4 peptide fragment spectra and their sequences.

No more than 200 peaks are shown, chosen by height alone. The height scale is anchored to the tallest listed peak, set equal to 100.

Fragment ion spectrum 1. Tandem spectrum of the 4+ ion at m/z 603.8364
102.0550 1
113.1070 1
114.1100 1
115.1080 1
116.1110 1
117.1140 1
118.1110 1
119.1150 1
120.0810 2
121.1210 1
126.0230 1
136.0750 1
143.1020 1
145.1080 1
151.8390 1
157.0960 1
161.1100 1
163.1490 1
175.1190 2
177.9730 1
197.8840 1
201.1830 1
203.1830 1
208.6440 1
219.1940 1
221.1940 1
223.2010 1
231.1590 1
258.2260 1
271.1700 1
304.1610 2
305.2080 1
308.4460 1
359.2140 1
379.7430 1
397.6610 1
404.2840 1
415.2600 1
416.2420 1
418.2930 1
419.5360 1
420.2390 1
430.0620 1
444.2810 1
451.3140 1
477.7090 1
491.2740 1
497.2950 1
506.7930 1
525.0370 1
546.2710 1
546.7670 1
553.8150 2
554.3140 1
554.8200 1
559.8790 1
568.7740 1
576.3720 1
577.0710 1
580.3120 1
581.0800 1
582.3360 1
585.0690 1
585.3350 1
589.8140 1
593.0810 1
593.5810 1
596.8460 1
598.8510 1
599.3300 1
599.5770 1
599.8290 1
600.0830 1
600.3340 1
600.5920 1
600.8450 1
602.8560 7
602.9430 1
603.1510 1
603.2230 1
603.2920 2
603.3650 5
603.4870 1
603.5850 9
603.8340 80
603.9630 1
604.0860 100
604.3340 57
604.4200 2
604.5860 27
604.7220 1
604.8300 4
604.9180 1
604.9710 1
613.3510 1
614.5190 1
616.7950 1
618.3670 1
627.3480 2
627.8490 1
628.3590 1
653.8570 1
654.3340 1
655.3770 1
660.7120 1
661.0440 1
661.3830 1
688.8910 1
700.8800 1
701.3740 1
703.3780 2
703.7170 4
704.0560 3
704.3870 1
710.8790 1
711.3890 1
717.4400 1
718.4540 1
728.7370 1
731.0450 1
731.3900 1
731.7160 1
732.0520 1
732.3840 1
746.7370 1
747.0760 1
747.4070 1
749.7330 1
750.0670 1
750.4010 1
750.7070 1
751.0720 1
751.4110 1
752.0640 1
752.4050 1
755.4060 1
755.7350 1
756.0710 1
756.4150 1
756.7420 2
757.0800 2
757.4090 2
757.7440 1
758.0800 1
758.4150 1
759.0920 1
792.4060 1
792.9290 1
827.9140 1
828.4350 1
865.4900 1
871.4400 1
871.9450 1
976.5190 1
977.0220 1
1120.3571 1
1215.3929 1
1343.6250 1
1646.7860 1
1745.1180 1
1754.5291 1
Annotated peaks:
| m/z | ion |
|---|---|
| 175.12 | y1 +R |
| 304.16 | y2 +E |
| 865.49 | y4 +K(itraq8)E |
| 506.79 | y5(2+) +F |
| 580.31 | y6(2+) +F |
| 653.86 | y7(2+) +F |
| 710.88 | y8(2+) +N |
| 792.41 | y9(2+) +Y |
| 827.91 | y10(2+) +A |
| 871.44 | y11(2+) +S |
| 976.52 | y13(2+) +PL |
| 231.16 | b1(2+) +(itraq8)-R |
| 379.74 | b4(2+) +PLS |
| 415.26 | b5(2+) +A |
| 553.82 | b7(2+) +YN |
| 627.35 | b8(2+) +F |
| 700.88 | b9(2+) +F |
| 660.71 | b11(3+) +FK(itraq8) |
| 703.72 | b12(3+) +E |
| 746.74 | b13(3+) +E |
| 271.17 | b2-NH3(2+) |
| 599.33 | prec-H2O(4+) |
| 599.58 | prec-NH3(4+) |
| 603.83 | prec(4+) |
| 102.06 | immonium E |
| 136.08 | immonium Y |
| 113.11 | tag reporter |
| 114.11 | tag reporter |
| 115.11 | tag reporter |
| 116.11 | tag reporter |
| 117.11 | tag reporter |
| 118.11 | tag reporter |
| 119.12 | tag reporter |
| 121.12 | tag reporter |
| 554.31 | b7(2+) isotope |
| 554.82 | b7(2+) 2nd isotope |
| 599.83 | prec-NH3(4+) isotope |
| 600.08 | prec-NH3(4+) 2nd isotope |
| 600.33 | prec-NH3(4+) 3rd isotope |
| 604.09 | prec(4+) isotope |
| 604.33 | prec(4+) 2nd isotope |
| 604.59 | prec(4+) 3rd isotope |
| 627.85 | b8(2+) isotope |
| 661.04 | b11(3+) isotope |
| 661.38 | b11(3+) 2nd isotope |
| 704.06 | b12(3+) isotope |
| 704.39 | b12(3+) 2nd isotope |
| 747.08 | b13(3+) isotope |
| 747.41 | b13(3+) 2nd isotope |
| 871.95 | y11(2+) isotope |
| 977.02 | y13(2+) isotope |
Proposed peptides:
1. (itraq8)-RPLSAYNFFFK(itraq8)EER (0.99)
Formula: C99[13C]14H170N28[15N]2O28 | Calculated mass: 2411.3211 Da | Bonds covered: 12 of 13

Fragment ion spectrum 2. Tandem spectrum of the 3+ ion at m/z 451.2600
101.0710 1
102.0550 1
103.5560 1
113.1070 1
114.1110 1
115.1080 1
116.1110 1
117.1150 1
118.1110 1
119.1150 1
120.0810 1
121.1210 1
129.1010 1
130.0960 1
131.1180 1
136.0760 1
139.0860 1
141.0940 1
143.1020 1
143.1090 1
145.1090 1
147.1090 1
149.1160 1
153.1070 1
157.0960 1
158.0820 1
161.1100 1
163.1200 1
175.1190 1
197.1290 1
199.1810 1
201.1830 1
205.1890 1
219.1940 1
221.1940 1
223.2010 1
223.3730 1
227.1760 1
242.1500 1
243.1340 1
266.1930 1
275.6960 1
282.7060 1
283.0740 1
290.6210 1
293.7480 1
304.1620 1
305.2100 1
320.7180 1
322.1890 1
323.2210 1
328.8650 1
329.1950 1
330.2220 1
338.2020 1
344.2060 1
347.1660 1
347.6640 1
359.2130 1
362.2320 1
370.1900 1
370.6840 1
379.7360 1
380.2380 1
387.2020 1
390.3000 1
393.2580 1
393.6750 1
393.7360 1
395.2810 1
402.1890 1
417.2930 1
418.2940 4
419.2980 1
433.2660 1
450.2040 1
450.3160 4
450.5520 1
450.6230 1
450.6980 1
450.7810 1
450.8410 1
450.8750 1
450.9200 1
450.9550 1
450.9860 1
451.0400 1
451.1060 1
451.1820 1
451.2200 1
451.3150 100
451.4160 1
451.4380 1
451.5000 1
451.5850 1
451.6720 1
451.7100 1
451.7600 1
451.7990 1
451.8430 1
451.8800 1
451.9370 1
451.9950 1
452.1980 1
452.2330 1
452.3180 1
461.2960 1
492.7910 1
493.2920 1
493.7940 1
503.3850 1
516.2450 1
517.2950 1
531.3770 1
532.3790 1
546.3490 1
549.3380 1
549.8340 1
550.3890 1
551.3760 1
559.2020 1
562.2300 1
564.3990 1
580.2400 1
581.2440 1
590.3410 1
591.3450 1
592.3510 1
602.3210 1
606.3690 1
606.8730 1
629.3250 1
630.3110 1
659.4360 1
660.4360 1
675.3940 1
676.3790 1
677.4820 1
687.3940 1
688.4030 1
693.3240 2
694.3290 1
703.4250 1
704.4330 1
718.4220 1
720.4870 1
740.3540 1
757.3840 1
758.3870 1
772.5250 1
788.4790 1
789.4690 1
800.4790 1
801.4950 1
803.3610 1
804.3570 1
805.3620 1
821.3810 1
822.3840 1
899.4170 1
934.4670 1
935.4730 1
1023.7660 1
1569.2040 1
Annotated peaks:
| m/z | ion |
|---|---|
| 175.12 | y1 +R |
| 304.16 | y2 +E |
| 580.24 | y4 +EM(ox) |
| 290.62 | y4(2+) |
| 693.32 | y5 +L |
| 347.17 | y5(2+) |
| 821.38 | y6 +Q |
| 934.47 | y7 +I |
| 418.29 | b1 +(itraq8)-I |
| 531.38 | b2 +I |
| 659.44 | b3 +Q |
| 772.53 | b4 +L |
| 387.20 | y3-CH4SO |
| 516.25 | y4-CH4SO |
| 562.23 | y4-H2O |
| 629.33 | y5-CH4SO |
| 757.38 | y6-CH4SO |
| 804.36 | y6-NH3 |
| 402.19 | y6-H2O(2+) |
| 390.30 | a1 |
| 503.39 | a2 |
| 676.38 | prec(2+) |
| 242.15 | internal-IQ |
| 243.13 | internal-LE |
| 101.07 | immonium Q |
| 102.06 | immonium E |
| 305.21 | intact tag |
| 113.11 | tag reporter |
| 114.11 | tag reporter |
| 115.11 | tag reporter |
| 116.11 | tag reporter |
| 117.12 | tag reporter |
| 118.11 | tag reporter |
| 119.12 | tag reporter |
| 121.12 | tag reporter |
| 347.66 | y5(2+) isotope |
| 419.30 | b1 isotope |
| 532.38 | b2 isotope |
| 581.24 | y4 isotope |
| 660.44 | b3 isotope |
| 694.33 | y5 isotope |
| 758.39 | y6-CH4SO isotope |
| 805.36 | y6-NH3 isotope |
| 822.38 | y6 isotope |
| 935.47 | y7 isotope |
Proposed peptides:
1. (itraq8)-IIQLEM(ox)ER (0.90)
Formula: C51[13C]7H102N15[15N]O18S | Calculated mass: 1350.7484 Da | Bonds covered: 6 of 7

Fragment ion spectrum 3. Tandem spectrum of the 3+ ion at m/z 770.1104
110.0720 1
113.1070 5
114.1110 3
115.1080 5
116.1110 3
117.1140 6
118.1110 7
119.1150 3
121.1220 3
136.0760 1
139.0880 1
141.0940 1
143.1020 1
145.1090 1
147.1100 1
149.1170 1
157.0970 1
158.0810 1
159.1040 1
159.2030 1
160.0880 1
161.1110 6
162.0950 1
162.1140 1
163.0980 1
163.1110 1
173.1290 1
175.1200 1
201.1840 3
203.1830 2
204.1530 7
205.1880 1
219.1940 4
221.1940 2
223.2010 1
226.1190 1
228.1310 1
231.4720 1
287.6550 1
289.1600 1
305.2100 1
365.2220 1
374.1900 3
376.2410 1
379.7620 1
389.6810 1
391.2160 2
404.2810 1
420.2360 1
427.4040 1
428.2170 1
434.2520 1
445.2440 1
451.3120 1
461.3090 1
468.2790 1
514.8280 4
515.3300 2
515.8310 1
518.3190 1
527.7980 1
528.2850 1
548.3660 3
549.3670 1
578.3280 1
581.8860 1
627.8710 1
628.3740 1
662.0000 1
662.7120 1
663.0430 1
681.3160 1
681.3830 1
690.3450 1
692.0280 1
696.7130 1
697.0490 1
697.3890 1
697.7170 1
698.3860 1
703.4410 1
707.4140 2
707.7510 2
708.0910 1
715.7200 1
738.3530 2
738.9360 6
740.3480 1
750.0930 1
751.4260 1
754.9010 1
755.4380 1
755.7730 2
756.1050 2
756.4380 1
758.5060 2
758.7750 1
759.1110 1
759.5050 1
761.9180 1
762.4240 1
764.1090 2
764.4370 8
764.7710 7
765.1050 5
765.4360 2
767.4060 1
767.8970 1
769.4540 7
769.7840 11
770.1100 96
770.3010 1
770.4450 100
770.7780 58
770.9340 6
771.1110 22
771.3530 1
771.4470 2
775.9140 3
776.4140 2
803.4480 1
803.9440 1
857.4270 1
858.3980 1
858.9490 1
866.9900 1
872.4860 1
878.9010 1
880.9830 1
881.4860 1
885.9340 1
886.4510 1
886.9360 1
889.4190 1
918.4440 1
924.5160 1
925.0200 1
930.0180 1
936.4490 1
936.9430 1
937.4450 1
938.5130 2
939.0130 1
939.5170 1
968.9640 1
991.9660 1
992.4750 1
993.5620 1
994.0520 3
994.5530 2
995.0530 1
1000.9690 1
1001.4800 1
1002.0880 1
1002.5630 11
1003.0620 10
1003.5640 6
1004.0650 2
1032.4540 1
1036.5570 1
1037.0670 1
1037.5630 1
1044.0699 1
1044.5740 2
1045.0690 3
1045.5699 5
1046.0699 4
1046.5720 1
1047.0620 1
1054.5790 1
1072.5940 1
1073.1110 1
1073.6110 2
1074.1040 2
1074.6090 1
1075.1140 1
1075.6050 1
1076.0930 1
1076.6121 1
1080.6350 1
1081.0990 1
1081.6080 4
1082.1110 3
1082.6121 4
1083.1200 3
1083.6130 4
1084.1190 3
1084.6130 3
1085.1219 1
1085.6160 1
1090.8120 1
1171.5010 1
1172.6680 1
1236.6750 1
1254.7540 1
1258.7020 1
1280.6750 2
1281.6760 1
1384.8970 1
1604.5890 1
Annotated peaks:
| m/z | ion |
|---|---|
| 451.31 | y1 +K(itraq8) |
| 548.37 | y2 +P |
| 758.51 | y4 +PL |
| 379.76 | y4(2+) |
| 514.83 | y6(2+) +NR |
| 1254.75 | y8 +PE |
| 627.87 | y8(2+) |
| 803.45 | y11(2+) +SYT |
| 924.52 | y13(2+) +LE |
| 461.31 | b1 +(itraq8)-R |
| 703.44 | b3 +LE |
| 1054.58 | b6 +SYT |
| 527.80 | b6(2+) |
| 1280.68 | b8 +PE |
| 775.91 | b10(2+) +NR |
| 880.98 | b12(2+) +PL |
| 751.43 | y10-NH3(2+) |
| 858.95 | y12-H2O(2+) |
| 1036.56 | b6-H2O |
| 1037.56 | b6-NH3 |
| 767.41 | b10-NH3(2+) |
| 764.11 | prec-H2O(3+) |
| 764.44 | prec-NH3(3+) |
| 770.11 | prec(3+) |
| 136.08 | immonium Y |
| 305.21 | intact tag |
| 113.11 | tag reporter |
| 114.11 | tag reporter |
| 115.11 | tag reporter |
| 116.11 | tag reporter |
| 117.11 | tag reporter |
| 118.11 | tag reporter |
| 119.12 | tag reporter |
| 121.12 | tag reporter |
| 515.33 | y6(2+) isotope |
| 515.83 | y6(2+) 2nd isotope |
| 549.37 | y2 isotope |
| 628.37 | y8(2+) isotope |
| 759.51 | y4 isotope |
| 764.77 | prec-NH3(3+) isotope |
| 765.11 | prec-NH3(3+) 2nd isotope |
| 765.44 | prec-NH3(3+) 3rd isotope |
| 770.45 | prec(3+) isotope |
| 770.78 | prec(3+) 2nd isotope |
| 771.11 | prec(3+) 3rd isotope |
| 776.41 | b10(2+) isotope |
| 803.94 | y11(2+) isotope |
| 881.49 | b12(2+) isotope |
| 925.02 | y13(2+) isotope |
| 1281.68 | b8 isotope |
Proposed peptides:
1. (itraq8)-RLESYTPENRPLPK(itraq8) (0.99)
Formula: C89[13C]14H170N28[15N]2O29 | Calculated mass: 2307.3160 Da | Bonds covered: 7 of 13

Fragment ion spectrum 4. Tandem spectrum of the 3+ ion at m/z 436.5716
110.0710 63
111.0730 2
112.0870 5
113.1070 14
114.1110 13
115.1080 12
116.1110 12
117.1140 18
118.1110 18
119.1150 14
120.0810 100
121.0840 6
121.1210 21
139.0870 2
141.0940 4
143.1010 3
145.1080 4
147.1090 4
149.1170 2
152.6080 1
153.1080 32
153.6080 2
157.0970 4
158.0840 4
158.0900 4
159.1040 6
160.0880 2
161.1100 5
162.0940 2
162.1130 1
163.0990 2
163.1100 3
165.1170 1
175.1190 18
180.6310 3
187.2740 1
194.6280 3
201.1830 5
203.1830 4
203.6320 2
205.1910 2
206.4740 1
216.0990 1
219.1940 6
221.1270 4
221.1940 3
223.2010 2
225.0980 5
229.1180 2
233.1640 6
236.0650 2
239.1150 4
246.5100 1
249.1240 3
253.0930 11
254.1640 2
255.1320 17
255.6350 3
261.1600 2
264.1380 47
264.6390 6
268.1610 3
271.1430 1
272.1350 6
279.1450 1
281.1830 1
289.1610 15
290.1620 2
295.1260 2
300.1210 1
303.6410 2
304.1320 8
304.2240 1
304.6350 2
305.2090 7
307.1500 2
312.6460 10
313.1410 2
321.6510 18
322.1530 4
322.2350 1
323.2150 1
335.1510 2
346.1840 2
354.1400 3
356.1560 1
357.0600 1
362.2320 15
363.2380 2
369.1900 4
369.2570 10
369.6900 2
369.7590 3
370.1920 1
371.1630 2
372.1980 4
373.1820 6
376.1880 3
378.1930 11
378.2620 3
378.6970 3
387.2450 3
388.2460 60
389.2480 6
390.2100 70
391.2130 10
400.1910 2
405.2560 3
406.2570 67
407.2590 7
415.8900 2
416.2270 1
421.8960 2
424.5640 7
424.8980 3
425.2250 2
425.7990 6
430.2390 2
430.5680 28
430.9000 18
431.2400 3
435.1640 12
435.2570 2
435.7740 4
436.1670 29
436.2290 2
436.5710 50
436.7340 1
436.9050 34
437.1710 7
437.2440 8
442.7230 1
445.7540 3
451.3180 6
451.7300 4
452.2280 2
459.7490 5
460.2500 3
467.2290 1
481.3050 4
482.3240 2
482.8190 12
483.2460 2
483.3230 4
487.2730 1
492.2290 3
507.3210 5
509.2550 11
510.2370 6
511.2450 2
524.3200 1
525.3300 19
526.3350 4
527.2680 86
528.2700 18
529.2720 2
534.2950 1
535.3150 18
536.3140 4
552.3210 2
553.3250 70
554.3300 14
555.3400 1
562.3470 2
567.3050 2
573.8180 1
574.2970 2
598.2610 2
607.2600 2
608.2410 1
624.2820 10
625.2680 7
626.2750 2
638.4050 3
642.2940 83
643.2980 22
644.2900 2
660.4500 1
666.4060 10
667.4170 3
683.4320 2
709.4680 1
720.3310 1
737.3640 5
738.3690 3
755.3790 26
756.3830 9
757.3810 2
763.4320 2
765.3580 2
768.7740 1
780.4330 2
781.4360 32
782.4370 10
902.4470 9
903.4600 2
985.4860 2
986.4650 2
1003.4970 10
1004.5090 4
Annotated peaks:
| m/z | ion |
|---|---|
| 175.12 | y1 +R |
| 289.16 | y2 +N |
| 390.21 | y3 +T |
| 527.27 | y4 +H |
| 264.14 | y4(2+) |
| 642.29 | y5 +D |
| 321.65 | y5(2+) |
| 755.38 | y6 +L |
| 378.19 | y6(2+) |
| 902.45 | y7 +F |
| 451.73 | y7(2+) |
| 406.26 | b1 +(itraq8)-T |
| 553.33 | b2 +F |
| 666.41 | b3 +L |
| 781.44 | b4 +D |
| 459.75 | b5(2+) +H |
| 567.31 | b7(2+) +TN |
| 158.09 | y1-NH3 |
| 272.14 | y2-NH3 |
| 372.20 | y3-H2O |
| 373.18 | y3-NH3 |
| 509.26 | y4-H2O |
| 510.24 | y4-NH3 |
| 255.13 | y4-H2O(2+) |
| 624.28 | y5-H2O |
| 625.27 | y5-NH3 |
| 312.65 | y5-H2O(2+) |
| 313.14 | y5-NH3(2+) |
| 737.36 | y6-H2O |
| 369.19 | y6-H2O(2+) |
| 442.72 | y7-H2O(2+) |
| 535.32 | b2-H2O |
| 763.43 | b4-H2O |
| 378.26 | a1 |
| 525.33 | a2 |
| 430.57 | prec-H2O(3+) |
| 436.57 | prec(3+) |
| 216.10 | internal-TN |
| 225.10 | internal-DH-CO |
| 229.12 | internal-LD |
| 233.16 | internal-FL-CO |
| 239.12 | internal-HT |
| 253.09 | internal-DH |
| 261.16 | internal-FL |
| 354.14 | internal-DHT |
| 376.19 | internal-FLD |
| 110.07 | immonium H |
| 112.09 | immonium R-NH3 |
| 113.11 | tag reporter |
| 114.11 | tag reporter |
| 115.11 | tag reporter |
| 116.11 | tag reporter |
| 117.11 | tag reporter |
| 118.11 | tag reporter |
| 119.12 | tag reporter |
| 121.12 | tag reporter |
| 111.07 | immonium H isotope |
| 255.64 | y4-H2O(2+) isotope |
| 264.64 | y4(2+) isotope |
| 290.16 | y2 isotope |
| 322.15 | y5(2+) isotope |
| 369.69 | y6-H2O(2+) isotope |
| 370.19 | y6-H2O(2+) 2nd isotope |
| 378.70 | y6(2+) isotope |
| 391.21 | y3 isotope |
| 407.26 | b1 isotope |
| 430.90 | prec-H2O(3+) isotope |
| 436.91 | prec(3+) isotope |
| 452.23 | y7(2+) isotope |
| 460.25 | b5(2+) isotope |
| 511.25 | y4-NH3 isotope |
| 526.34 | a2 isotope |
| 528.27 | y4 isotope |
| 529.27 | y4 2nd isotope |
| 536.31 | b2-H2O isotope |
| 554.33 | b2 isotope |
| 626.28 | y5-NH3 isotope |
| 643.30 | y5 isotope |
| 738.37 | y6-H2O isotope |
| 756.38 | y6 isotope |
| 757.38 | y6 2nd isotope |
| 782.44 | b4 isotope |
Proposed peptides:
1. (itraq8)-TFLDHTNR (0.99)
Formula: C50[13C]7H90N17[15N]O17 | Calculated mass: 1306.6937 Da | Bonds covered: 7 of 7

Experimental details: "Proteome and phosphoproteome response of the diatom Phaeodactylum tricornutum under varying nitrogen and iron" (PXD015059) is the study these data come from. Material from Phaeodactylum tricornutum was analysed. The proteins underwent trypsin digestion. The mass spectrometer was LTQ Orbitrap Velos.